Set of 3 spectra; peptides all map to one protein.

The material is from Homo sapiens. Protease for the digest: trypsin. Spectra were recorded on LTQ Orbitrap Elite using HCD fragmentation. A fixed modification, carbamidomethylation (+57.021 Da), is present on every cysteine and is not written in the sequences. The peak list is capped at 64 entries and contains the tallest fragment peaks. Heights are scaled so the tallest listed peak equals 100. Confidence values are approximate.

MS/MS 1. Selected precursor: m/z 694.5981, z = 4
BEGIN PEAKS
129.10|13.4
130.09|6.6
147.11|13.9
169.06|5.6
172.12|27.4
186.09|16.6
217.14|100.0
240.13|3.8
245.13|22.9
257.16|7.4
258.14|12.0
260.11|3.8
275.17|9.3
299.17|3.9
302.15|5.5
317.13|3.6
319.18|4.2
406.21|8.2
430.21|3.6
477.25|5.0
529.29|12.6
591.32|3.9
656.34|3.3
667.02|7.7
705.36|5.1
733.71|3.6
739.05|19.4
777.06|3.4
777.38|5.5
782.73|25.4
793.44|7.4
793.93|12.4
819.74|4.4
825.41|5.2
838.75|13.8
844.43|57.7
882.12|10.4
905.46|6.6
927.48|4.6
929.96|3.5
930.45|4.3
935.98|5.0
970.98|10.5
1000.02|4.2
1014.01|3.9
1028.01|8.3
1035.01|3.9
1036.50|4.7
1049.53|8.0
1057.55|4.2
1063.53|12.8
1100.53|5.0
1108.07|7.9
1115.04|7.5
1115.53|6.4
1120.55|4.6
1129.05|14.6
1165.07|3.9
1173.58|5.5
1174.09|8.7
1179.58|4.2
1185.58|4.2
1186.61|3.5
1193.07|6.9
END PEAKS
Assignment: MLGQMTDQVADLRARGQGSSPVAMQK
Match confidence: 99%
Explained peaks: y1-H2O (129.10), y1-NH3 (130.09), y1 (147.11), internal-GQ (186.09), a2 (217.14), b2 (245.13), y2-H2O (257.16), y2-NH3 (258.14), internal-QM (260.11), y2 (275.17), internal-LGQ (299.17), b3 (302.15), internal-GQM (317.13), y3 (406.21), b4 (430.21), y4 (477.25), y15³⁺ (529.29), y17³⁺ (591.32), y6-NH3 (656.34), y19³⁺ (667.02), y20³⁺ (705.36), y21³⁺ (739.05), y22³⁺ (782.73), y15²⁺ (793.44), y23³⁺ (825.41), y24³⁺ (844.43), y25³⁺ (882.12), b17-H2O²⁺ (927.48), y19²⁺ (1000.02), y20²⁺ (1057.55), b21²⁺ (1100.53), y21²⁺ (1108.07), y22-NH3²⁺ (1165.07), y22²⁺ (1173.58), y22²⁺ 13C (1174.09), b23²⁺ (1185.58)

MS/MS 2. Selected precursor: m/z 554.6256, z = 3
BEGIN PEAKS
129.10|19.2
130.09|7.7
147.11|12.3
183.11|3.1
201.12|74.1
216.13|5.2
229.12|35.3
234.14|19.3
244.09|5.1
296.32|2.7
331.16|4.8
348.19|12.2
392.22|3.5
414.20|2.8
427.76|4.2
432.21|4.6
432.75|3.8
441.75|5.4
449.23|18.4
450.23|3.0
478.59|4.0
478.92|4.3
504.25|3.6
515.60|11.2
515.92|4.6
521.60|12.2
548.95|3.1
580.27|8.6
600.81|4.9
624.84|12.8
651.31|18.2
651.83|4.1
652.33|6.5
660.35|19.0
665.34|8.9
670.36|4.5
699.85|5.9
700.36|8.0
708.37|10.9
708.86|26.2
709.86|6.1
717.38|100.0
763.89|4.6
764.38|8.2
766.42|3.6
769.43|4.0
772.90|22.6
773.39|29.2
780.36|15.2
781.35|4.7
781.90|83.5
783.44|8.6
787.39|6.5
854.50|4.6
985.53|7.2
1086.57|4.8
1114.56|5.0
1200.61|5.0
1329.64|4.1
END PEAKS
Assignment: VENAARKLEAMTNSK
Match confidence: 99%
Explained peaks: y1-H2O (129.10), y1-NH3 (130.09), y1 (147.11), a2 (201.12), y2-H2O (216.13), b2 (229.12), y2 (234.14), internal-EN (244.09), y3-NH3 (331.16), y3 (348.19), b4 (414.20), y4-NH3 (432.21), b8-H2O²⁺ (432.75), b8²⁺ (441.75), y4 (449.23), y13³⁺ (478.59), y13³⁺ 13C (478.92), y14³⁺ (521.60), precursor-NH3³⁺ (548.95), y5 (580.27), y11²⁺ (624.84), y6 (651.31), y12²⁺ (660.35), y13-H2O²⁺ (708.37), y13-NH3²⁺ (708.86), y13²⁺ (717.38), b7 (769.43), y14-H2O²⁺ (772.90), y14-NH3²⁺ (773.39), y7 (780.36), y14²⁺ (781.90)

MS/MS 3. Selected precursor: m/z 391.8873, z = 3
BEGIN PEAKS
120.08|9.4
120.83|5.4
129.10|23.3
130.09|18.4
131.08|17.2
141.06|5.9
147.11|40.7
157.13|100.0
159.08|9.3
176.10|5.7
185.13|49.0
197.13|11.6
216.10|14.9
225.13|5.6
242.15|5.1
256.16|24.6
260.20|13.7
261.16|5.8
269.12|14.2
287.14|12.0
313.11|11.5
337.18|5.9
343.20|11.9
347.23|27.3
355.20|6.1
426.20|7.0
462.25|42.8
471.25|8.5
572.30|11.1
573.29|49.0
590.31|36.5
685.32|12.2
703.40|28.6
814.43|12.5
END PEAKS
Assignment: ALASQLQDSLK
Match confidence: 99%
Explained peaks: y1-H2O (129.10), y1-NH3 (130.09), internal-AS-CO (131.08), internal-AS-H2O (141.06), y1 (147.11), a2 (157.13), internal-AS (159.08), b2 (185.13), internal-SQ (216.10), internal-QL (242.15), b3 (256.16), y2 (260.20), internal-ASQ-H2O (269.12), internal-ASQ (287.14), b4 (343.20), y3 (347.23), y4 (462.25), b5 (471.25), y5-H2O (572.30), y5-NH3 (573.29), y5 (590.31), y6 (703.40), y7-NH3 (814.43)

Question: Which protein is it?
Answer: Vinculin (VCL, P18206).

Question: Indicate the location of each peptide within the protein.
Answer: MLGQMTDQVADLRARGQGSSPVAMQK (327-352), VENAARKLEAMTNSK (367-381), ALASQLQDSLK (571-581).

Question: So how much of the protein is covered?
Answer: Coverage = 52/1134 residues = 5%.